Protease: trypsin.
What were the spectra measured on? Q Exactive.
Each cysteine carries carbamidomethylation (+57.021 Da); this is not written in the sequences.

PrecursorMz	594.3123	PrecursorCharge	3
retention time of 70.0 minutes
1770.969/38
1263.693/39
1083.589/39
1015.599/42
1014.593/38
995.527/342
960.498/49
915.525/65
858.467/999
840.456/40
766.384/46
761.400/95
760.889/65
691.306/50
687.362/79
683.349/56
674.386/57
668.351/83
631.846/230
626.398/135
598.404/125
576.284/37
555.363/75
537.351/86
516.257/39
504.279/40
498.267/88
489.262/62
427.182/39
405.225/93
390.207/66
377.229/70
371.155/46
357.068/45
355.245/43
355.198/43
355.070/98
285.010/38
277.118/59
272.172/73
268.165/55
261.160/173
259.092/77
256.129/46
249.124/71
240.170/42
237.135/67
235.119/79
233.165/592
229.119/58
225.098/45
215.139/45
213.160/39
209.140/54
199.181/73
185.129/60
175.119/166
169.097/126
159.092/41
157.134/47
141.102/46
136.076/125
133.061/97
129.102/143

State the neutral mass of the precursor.
M = (m/z − 1.00728) × 3 = 1779.915 Da.

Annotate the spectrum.
int. PA-CO: 141.102
int. PA: 169.097
y1: 175.119
int. VH-CO: 209.140
int. VI: 213.160
a2: 233.165
int. HP: 235.119
int. VH: 237.135
int. FE-CO: 249.124
int. PSA: 256.129
int. EE: 259.092
b2: 261.160
int. PAV: 268.165
int. FE: 277.118
int. PSAV: 355.198
b3: 390.207
int. PAVH: 405.225
int. EEPA: 427.182
y9-H2O++: 489.262
y9++: 498.267
y4: 504.279
y12++: 631.846
y6: 674.386
y13-H2O++: 687.362
y14++: 760.889
y8-H2O: 840.456
y8: 858.467
y9: 995.527

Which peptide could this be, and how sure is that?
LFEEPAVHPSAVISER - 99%
Probable second peptide in the scan: RVVISAPSADAPM(ox)FVMGVNHEK [z=4] - b3 355.245, b5 555.363, b6 626.398, y6 683.349